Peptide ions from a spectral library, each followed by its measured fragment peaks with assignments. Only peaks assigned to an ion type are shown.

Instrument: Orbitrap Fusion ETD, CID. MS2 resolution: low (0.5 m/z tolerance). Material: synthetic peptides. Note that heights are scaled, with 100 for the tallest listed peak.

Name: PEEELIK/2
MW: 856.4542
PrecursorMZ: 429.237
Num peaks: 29
129.10 7 y1-H2O
130.05 8 y1-NH3
147.08 18 y1
199.09 31 a2
227.14 33 b2
260.18 8 y2
356.15 16 b3
357.25 2 b3 isotope
373.28 14 y3
374.24 2 y3 isotope
420.31 28 precursor-H2O^2+
467.23 5 b4-H2O
485.24 18 b4
486.24 3 b4 isotope
502.34 10 y4
503.31 2 y4 isotope
570.32 7 a5
580.26 4 b5-H2O
598.26 34 b5
599.18 8 b5 isotope
613.36 8 y5-H2O
631.36 100 y5
632.32 20 y5 isotope
683.34 7 a6
693.33 3 b6-H2O
711.38 17 b6
712.35 3 b6 isotope
760.38 60 y6
761.35 15 y6 isotope
P(correct): 99%

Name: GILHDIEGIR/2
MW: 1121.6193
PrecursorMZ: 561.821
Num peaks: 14
345.26 14 y3
393.25 9 a4
420.33 61 y7^2+
474.33 14 y4
476.63 56 y8^2+
518.32 14 b5-H2O
533.42 65 y9^2+
536.34 12 b5
552.55 100 precursor-H2O^2+
587.41 13 y5
702.36 46 y6
703.33 13 y6 isotope
778.45 9 b7
839.46 33 y7
P(correct): 99%